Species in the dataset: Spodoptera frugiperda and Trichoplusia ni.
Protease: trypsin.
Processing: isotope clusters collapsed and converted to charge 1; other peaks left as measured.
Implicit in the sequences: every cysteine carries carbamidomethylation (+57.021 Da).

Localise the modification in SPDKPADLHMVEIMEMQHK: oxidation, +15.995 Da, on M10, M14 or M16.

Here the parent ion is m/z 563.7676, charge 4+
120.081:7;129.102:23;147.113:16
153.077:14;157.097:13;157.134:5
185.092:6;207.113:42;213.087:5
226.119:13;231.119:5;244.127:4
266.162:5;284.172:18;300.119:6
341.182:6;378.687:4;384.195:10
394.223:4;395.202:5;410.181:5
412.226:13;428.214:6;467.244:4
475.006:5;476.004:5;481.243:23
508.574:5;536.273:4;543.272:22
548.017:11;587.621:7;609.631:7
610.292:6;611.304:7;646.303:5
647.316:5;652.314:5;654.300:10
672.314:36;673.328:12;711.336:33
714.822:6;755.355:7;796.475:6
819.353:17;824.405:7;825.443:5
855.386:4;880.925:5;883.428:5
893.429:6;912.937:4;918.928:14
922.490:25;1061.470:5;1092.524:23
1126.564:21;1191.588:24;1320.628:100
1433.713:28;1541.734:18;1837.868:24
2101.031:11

Judged by y(4) at 543.272 and y(5) at 672.314, the fit is to M14 and not to M16. The site that agrees with b(11) at 1191.588, b(12) at 1320.628 and b(13) at 1433.713 is M14 and not M10. The modified site is M14, giving SPDKPADLHMVEIM[Oxidation]EMQHK.

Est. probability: 99%
Peak identities: y(1)-H2O (129.102); y(1) (147.113); a(2) (157.097); b(2) (185.092); int PD (213.087); int DK (244.127); y(2)-H2O (266.162); y(2) (284.172); b(3) (300.119); int PDK (341.182); y(3)-H2O (394.223); y(3)-NH3 (395.202); y(6) 2+ (410.181); y(3) (412.226); b(4) (428.214); b(9) 2+ (481.243); y(4) (543.272); y(10) 2+ (646.303); b(12)-NH3 2+ (652.314); y(5)-H2O (654.300); y(5) (672.314); b(7) (711.336); y(11) 2+ (714.822); y(6)-CH4SO (755.355); y(6) (819.353); b(8) (824.405); b(15) 2+ (855.386); y(15)-CH4SO 2+ (880.925); y(15) 2+ (912.937); y(8) (1061.470); b(10) (1092.524); b(11) (1191.588); b(12) (1320.628); b(13) (1433.713); y(12) (1541.734); y(18)-CH4SO (2101.031)